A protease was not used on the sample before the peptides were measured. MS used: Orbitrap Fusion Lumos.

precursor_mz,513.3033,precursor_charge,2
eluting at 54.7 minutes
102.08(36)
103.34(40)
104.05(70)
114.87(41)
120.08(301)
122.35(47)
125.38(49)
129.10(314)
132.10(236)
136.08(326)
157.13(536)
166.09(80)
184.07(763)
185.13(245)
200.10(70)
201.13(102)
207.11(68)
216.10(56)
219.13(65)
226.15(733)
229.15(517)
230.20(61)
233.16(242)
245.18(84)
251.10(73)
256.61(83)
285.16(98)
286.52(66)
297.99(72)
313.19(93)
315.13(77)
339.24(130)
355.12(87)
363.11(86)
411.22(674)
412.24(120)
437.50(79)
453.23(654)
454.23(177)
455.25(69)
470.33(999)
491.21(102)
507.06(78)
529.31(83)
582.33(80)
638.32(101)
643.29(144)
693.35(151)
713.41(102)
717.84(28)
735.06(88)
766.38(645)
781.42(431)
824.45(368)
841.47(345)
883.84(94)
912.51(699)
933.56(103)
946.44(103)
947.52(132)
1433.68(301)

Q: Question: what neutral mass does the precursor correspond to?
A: Mass (neutral) 1024.592 Da, computed as (m/z − 1.00728) × 2.

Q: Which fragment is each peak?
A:
mz,ion
470.33,y4
912.51,y8
157.13,a2
781.42,b7
824.45,y7-NH3
841.47,y7
185.13,b2
132.10,y1
339.24,int PKI
412.24,y7-H2O^2
713.41,y6
313.19,b3
245.18,y2
315.13,int AQD

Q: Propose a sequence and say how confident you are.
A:
1. IAQDQPKIL, probability 99%

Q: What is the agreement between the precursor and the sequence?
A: The calculated value is m/z 513.3031, and the resulting error is +0.3 ppm.